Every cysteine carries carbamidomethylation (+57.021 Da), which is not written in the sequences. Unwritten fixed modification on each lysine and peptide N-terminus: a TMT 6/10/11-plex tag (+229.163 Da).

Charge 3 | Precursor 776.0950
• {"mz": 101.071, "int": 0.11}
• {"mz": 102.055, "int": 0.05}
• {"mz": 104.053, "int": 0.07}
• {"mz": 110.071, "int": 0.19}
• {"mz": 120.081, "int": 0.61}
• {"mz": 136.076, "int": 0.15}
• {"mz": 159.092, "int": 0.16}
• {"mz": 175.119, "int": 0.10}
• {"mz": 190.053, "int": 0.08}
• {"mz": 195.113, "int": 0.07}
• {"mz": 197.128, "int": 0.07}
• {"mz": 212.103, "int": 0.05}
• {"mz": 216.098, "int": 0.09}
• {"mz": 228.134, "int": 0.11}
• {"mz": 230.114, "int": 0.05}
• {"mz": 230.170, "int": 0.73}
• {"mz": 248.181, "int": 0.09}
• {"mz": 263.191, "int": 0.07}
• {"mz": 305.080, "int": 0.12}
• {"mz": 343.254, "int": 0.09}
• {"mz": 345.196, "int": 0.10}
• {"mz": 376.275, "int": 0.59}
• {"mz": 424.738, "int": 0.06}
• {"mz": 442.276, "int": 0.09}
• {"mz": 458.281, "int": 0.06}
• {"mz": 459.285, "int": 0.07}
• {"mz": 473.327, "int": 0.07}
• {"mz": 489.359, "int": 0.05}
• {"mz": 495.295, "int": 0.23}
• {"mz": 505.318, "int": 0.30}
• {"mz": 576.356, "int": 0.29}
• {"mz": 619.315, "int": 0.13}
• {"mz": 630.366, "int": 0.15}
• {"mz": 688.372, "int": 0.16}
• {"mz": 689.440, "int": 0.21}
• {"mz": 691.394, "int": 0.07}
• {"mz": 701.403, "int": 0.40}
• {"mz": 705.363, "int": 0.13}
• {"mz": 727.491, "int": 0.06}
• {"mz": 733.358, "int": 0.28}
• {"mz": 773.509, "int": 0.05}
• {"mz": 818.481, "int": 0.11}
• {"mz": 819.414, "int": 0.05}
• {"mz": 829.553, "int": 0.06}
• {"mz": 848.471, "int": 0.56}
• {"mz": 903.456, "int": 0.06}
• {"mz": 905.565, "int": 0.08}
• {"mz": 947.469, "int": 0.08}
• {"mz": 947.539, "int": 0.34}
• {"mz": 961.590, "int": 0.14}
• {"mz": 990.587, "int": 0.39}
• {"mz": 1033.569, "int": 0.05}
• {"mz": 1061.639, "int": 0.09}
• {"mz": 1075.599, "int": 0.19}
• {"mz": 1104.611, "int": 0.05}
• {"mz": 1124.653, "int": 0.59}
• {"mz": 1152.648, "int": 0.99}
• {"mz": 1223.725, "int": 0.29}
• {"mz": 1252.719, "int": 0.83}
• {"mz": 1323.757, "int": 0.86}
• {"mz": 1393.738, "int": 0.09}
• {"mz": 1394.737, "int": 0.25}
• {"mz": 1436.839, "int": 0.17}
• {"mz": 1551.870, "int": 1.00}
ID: ITGEAFVQFASQELAEK - high, 99%
PTMs: only the fixed ones
Elemental formula: C100[13C]8H170N22[15N]2O32
Theoretical neutral mass: 2325.2622 Da
Error: +0.4 ppm
Intensity explained: 35%
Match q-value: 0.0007
Observed mass: 2325.263 Da
Peaks accounted for: 230.17 is cleaved tag, 120.08 is Imm-F, 376.28 is y1, 848.47 is b6, 701.40 is b5, 947.54 is b7, 505.32 is y2, 576.36 is y3, 689.44 is y4, 1075.60 is b8, 630.37 is b4, 101.07 is Imm-Q, 818.48 is y5, 343.25 is b1, 473.33 is a3, 1033.57 is y7, 102.06 is Imm-E, 1104.61 is y8

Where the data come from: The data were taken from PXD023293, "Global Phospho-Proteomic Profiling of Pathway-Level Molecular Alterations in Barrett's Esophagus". organism=Homo sapiens. Recorded for this sample: material: esophageal biopsy; multiplexed: Barrett's esophagus, paired adjacent normal and non-Barrett's control biopsies. Cleaved with trypsin. Spectrometer: Q Exactive HF-X. Multiply charged fragments may be listed at their singly charged m/z, since the data were charge-deconvoluted.